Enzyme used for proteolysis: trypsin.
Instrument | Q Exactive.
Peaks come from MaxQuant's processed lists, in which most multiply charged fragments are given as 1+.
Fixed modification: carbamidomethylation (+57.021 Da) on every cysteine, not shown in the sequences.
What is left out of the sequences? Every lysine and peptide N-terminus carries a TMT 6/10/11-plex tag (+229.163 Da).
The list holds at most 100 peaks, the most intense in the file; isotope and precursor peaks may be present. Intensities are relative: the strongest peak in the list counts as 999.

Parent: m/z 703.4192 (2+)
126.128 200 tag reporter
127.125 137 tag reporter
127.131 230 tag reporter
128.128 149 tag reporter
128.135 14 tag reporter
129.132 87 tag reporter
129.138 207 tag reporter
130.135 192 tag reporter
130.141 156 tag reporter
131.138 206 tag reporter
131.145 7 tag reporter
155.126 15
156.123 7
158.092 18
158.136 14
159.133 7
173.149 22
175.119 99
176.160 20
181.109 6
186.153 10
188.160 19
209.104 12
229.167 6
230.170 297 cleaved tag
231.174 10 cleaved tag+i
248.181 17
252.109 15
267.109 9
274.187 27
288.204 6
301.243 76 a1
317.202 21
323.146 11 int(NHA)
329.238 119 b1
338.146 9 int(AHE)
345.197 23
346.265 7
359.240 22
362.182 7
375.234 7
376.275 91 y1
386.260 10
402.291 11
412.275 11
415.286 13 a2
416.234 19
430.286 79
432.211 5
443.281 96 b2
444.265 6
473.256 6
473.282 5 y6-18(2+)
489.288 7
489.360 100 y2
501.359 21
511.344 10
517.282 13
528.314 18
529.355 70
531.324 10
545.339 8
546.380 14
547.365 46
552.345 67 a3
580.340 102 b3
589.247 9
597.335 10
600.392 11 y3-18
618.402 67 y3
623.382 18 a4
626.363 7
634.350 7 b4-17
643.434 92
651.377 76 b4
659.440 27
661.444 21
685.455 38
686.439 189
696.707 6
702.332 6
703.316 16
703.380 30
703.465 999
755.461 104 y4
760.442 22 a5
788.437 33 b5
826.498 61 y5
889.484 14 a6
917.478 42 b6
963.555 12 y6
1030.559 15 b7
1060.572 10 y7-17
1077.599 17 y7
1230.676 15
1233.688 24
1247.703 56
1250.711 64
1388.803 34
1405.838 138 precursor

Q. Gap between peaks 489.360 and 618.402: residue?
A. Spacing 129.042 -> glutamate (E), residue mass 129.043.

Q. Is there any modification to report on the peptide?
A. None.

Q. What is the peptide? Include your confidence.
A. VNHAHELK
How sure: high, 99%

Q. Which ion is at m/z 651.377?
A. It is b4 at m/z 651.377: the first 4 residues (VNHA), charge 1+.

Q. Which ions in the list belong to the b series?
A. b1, b2, b3, b4, b5, b6 and b7.

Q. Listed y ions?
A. y1, y2, y3, y4, y5, y6 and y7.